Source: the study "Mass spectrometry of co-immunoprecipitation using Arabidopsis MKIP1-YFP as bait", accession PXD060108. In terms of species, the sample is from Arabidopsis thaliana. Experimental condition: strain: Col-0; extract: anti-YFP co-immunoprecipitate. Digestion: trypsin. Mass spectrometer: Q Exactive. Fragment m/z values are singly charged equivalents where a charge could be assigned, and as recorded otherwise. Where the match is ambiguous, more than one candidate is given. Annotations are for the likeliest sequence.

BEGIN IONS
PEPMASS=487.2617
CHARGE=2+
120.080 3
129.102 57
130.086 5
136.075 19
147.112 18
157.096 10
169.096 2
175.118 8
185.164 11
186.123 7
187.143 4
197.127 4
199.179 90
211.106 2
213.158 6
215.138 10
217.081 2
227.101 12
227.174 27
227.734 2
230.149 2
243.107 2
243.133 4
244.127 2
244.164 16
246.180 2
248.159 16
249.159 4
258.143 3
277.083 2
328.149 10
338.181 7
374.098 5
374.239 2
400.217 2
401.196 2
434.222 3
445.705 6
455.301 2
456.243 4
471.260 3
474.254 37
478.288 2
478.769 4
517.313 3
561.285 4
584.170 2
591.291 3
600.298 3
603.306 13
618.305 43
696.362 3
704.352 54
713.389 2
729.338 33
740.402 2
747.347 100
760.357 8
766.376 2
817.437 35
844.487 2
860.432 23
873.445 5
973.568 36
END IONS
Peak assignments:
129.102,y(1)-H2O
130.086,y(1)-NH3
147.112,y(1)
199.179,a(2)
215.138,int(LE-CO)
227.101,int(PE)
227.174,b(2)
230.149,y(2)-H2O
243.133,int(LE)
248.159,y(2)
328.149,int(PET)
456.243,y(4)-H2O
474.254,y(4)
561.285,y(5)
600.298,y(6)-H2O
618.305,y(6)
729.338,y(7)-H2O
747.347,y(7)
860.432,y(8)
Potential peptides:
#1 LLEGSPETK, probability 99%
Modified residues: none; Precursor error: -4.0 ppm; Explained intensity: 61%; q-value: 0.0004; Precursor neutral mass: 972.509 Da